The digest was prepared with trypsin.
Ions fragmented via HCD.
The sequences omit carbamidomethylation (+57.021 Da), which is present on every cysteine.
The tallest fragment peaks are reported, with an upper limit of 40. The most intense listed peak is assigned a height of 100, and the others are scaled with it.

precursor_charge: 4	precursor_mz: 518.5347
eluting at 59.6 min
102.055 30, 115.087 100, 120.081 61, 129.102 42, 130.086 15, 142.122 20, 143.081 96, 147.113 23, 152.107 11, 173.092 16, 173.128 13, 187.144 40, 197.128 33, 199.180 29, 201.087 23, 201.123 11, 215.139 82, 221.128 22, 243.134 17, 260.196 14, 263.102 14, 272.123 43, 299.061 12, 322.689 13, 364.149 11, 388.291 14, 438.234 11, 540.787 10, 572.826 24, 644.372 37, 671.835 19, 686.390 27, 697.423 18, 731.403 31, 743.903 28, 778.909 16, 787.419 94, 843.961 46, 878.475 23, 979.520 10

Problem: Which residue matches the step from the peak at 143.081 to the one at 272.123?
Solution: Measured gap 129.042 versus residue mass 129.043: a match to glutamate (E).

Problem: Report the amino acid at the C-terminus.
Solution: Lysine, symbol K.

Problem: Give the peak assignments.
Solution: y1 +K at 147.113 | y2 +L at 260.196 | y3 +K at 388.291 | y6 +PPD at 697.423 | y9(2+) +YRQ at 572.826 | y11(2+) +NI at 686.390 | y12(2+) +D at 743.903 | y13(2+) +S at 787.419 | y14(2+) +L at 843.961 | b2 +AA at 143.081 | b3 +E at 272.123 | y1-18 at 129.102 | y1-17 at 130.086 | y13-17(2+) at 778.909 | a2 at 115.087 | int(AE-28) at 173.092 | int(LS-28) at 173.128 | int(AE) at 201.087 | int(LS) at 201.123 | int(EI-28) at 215.139 | int(EI) at 243.134 | int(PPDK) at 438.234 | imm. E at 102.055

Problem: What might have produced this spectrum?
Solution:
  AAEILSDNIYRQPPDKLK: 0.99

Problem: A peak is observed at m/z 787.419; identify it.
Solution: The m/z 787.419 peak is y13(2+), meaning the last 13 residues (SDNIYRQPPDKLK), charge 2+.

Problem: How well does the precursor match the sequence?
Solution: Calculated m/z 518.5350 implies an error of -0.6 ppm.

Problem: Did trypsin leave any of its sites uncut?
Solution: n = 2; after R11 and K16.

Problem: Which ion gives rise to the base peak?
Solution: It is a2 at m/z 115.087: the first 2 residues (AA), charge 1+, minus CO.